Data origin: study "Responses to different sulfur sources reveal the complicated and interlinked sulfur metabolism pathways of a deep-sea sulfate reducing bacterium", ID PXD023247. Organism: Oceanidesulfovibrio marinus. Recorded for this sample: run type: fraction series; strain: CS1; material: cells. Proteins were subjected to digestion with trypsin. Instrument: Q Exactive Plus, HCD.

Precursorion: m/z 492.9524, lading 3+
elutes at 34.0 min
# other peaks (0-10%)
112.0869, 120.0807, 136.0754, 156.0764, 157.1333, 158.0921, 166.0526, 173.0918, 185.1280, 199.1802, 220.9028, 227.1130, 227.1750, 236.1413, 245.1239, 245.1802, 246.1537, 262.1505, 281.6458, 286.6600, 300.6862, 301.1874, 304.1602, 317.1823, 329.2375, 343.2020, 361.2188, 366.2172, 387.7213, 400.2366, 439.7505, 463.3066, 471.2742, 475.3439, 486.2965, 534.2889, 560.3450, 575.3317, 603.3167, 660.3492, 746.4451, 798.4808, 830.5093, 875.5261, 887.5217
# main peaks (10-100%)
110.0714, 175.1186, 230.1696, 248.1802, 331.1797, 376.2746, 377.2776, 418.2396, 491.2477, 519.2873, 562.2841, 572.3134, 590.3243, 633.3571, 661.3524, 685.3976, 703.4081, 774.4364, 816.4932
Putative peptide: (tmt)-TC(cam)AVILATGVSR
Posterior probability: 0.99
Elemental formula: C60[13C]4H114N17[15N]O19S | Precursor mass error: +1.4 ppm | Intensity explained: 72% | Backbone bonds with an ion: 10 of 11 | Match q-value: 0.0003 | Source protein: NAD(P)/FAD-dependent oxidoreductase (DQK91_07095, A0A6P1ZLX6) | Position in protein: 101-112
What each peak is:
661.3524  b4
562.2841  b3
590.3243  y6
774.4364  b5
519.2873  y5
703.4081  y7
418.2396  y4
175.1186  y1
491.2477  b2
230.1696  intact tag
572.3134  y6-18
816.4932  y8
685.3976  y7-18
633.3571  a4
245.1239  y2-17
534.2889  a3
199.1802  internal IL-28
158.0921  y1-17
157.1333  internal LA-28
361.2188  y3
262.1505  y2
227.1750  internal IL
185.1280  internal LA
173.0918  internal AT
286.6600  y6-18(2+)
887.5217  b6
798.4808  y8-18
112.0869  imm R-17
746.4451  a5